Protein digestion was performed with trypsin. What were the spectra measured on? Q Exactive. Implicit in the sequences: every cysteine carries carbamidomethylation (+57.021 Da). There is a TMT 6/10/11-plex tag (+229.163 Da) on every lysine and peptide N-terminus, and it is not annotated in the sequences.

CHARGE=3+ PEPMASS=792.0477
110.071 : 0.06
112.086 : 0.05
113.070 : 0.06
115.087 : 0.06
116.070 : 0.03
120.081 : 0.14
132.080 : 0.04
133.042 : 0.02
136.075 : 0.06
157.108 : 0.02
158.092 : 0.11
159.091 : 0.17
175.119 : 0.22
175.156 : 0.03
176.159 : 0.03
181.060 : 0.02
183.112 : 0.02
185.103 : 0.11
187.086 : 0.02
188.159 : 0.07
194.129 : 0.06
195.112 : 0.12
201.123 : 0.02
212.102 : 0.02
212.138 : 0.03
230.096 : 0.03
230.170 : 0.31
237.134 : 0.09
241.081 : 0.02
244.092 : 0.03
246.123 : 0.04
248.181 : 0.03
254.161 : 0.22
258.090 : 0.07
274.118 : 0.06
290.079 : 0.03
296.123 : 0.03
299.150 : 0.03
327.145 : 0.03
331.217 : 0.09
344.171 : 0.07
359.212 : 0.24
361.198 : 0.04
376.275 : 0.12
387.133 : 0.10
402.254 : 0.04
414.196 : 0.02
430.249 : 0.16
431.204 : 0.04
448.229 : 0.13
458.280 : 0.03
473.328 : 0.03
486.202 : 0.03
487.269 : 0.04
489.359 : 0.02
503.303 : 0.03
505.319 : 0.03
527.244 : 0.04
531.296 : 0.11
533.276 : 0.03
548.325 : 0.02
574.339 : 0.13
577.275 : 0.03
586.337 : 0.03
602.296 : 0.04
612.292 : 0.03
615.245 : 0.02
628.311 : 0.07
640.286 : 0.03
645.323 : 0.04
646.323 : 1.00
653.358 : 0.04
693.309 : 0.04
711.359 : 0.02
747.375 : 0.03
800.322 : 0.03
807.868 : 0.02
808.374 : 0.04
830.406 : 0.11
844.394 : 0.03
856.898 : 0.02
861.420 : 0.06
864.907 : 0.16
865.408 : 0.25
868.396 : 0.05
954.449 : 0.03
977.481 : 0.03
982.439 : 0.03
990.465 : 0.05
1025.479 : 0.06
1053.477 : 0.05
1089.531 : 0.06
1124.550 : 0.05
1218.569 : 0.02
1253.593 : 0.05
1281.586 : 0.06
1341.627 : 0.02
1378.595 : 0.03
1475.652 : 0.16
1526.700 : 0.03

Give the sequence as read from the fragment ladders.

The precursor sits at m/z 792.0477 with charge 3+, so the neutral mass is 2373.121 Da.

y series from the C-terminal end, starting value H2O + H+ (19.018):
y1 175.119: +156.101 = R
y2 361.198: +186.079 = W
y3 448.229: +87.031 = S
y4 577.275: +129.046 = E
y6 747.375: +170.100 = perhaps A + V, or G + L/I (order unknown)
y7 861.420: +114.045 = N
y8 990.465: +129.045 = E
y9 1089.531: +99.066 = V
y10 1218.569: +129.038 = E
y11 1378.595: +160.026 = C(+57.02)
y12 1475.652: +97.057 = P
The whole peptide (MH+) lies 898.48 above the last y ion, matching a gap, left open

b ions read from the N-terminal end; the starting point is a proton (1.007):
b1 359.212: +358.205 = E with the terminal +229.16
b2 430.249: +71.037 = A
b3 531.296: +101.047 = T
b4 646.323: +115.027 = D

Across the two ladders, b 646.323 to the complement of y 1475.652: 253.16 = perhaps P + R (order unknown)

Combined: EATD(253.16 Da)PCEVEN(170.100 Da)ESWR. These steps give only the mass of each gap.

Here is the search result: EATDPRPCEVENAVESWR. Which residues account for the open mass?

253.16 = PR (calculated 253.154)
170.100 = AV (calculated 170.106)
Total: 2373.122 Da calculated, 2373.121 Da from the precursor.

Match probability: 99%
Annotation:
imm. R-NH3	112.086
imm. C(cam)	133.042
y1-H2O	157.108
y1-NH3	158.092
imm. W	159.091
y1	175.119
internal PC-CO	230.096
cleaved tag	230.170
internal EN	244.092
internal SW-CO	246.123
internal PR	254.161
internal PC	258.090
internal SW	274.118
internal CE	290.079
a1	331.217
y2-NH3	344.171
b1	359.212
y2	361.198
internal PCE	387.133
a2	402.254
internal VENA	414.196
b2	430.249
y3-NH3	431.204
y3	448.229
internal PCEV	486.202
a3	503.303
b3	531.296
y4	577.275
internal PCEVE	615.245
b4-H2O	628.311
internal PRPCE	640.286
b4	646.323
y6	747.375
y13-NH3²⁺	807.868
y13-NH3²⁺ M+1	808.374
y7-NH3	844.394
y7	861.420
y14²⁺	864.907
y14²⁺ M+1	865.408
y8	990.465
y9	1089.531
y10	1218.569
y11	1378.595
y12	1475.652